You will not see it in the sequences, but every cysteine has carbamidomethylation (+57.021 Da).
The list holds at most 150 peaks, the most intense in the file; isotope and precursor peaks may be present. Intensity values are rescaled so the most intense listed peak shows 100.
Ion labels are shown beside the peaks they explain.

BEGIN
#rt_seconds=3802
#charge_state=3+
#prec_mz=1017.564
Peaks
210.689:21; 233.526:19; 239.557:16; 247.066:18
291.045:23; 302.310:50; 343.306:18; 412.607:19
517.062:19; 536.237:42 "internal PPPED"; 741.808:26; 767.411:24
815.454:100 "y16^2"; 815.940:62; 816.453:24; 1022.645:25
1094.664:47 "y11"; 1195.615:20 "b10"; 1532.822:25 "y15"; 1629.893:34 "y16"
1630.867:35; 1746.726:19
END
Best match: QNIIQELNLEILPPPEDPSVPVALNIGK
Posterior probability: 0.60
Neutral mass: 3049.670 Da

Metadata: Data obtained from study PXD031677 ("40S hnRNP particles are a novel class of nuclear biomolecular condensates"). Derived from Homo sapiens. The proteins underwent trypsin digestion.